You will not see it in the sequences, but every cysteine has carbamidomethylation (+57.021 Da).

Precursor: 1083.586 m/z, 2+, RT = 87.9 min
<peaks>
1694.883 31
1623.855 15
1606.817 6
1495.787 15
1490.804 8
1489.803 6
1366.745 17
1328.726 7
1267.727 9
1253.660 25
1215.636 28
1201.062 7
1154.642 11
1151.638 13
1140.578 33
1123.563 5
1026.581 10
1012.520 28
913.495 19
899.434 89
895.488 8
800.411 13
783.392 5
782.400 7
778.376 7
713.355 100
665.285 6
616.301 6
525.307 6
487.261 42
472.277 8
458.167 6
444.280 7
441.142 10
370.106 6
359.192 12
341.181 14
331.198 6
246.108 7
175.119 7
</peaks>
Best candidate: TGSLIAQELLQIWPEPTNR [0.99]
Molecular formula: C97H156N26O30 | Theoretical neutral mass: 2165.1481 Da | Share of listed intensity explained: 84% | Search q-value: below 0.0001 | Order taken from the database: T1-S3, P16-N18
Fragment assignments: y1 at 175.119 | y4 at 487.261 | y5 at 616.301 | y6 at 713.355 | y7 at 899.434 | y8 at 1012.520 | y9 at 1140.578 | y10 at 1253.660 | y11 at 1366.745 | y12 at 1495.787 | y13 at 1623.855 | y14 at 1694.883 | b3 at 246.108 | b4 at 359.192 | b5 at 472.277 | b8 at 800.411 | b9 at 913.495 | b10 at 1026.581 | b11 at 1154.642 | b12 at 1267.727 | y13-NH3 at 1606.817 | b4-H2O at 341.181 | b6-H2O at 525.307 | b8-H2O at 782.400 | b8-NH3 at 783.392 | b9-H2O at 895.488 | a4 at 331.198 | a5 at 444.280

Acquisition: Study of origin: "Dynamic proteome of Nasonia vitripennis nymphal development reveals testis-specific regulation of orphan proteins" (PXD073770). The sample was obtained from Nasonia vitripennis. The proteins underwent trypsin digestion. Run on Q Exactive HF.